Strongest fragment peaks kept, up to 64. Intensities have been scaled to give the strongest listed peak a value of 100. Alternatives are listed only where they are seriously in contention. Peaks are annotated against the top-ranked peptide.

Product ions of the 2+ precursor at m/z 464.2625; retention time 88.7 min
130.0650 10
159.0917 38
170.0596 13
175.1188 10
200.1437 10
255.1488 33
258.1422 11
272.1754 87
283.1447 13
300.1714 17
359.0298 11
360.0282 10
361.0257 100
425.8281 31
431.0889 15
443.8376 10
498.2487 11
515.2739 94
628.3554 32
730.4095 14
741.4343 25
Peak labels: 515.2739 y(4), 272.1754 a(2), 159.0917 imm(W), 628.3554 y(5), 741.4343 y(6), 300.1714 b(2), 498.2487 y(4)-NH3, 258.1422 y(4)^2+, 175.1188 y(1)
Putative peptide: WLIPGWR [secure, 99%]
Modifications: none; Calculated mass: 926.5127 Da; Intensity explained: 54%; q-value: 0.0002; Observed mass: 926.510 Da; Residues the ladder does not order: P4-W6

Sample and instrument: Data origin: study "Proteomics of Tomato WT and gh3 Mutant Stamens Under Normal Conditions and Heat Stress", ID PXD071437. The sample material stems from Solanum lycopersicum. Experimental condition: strain: Micro-Tom; material: stamens from 10 mm floral buds. Proteins were cut into peptides with trypsin. Data acquired on Q Exactive.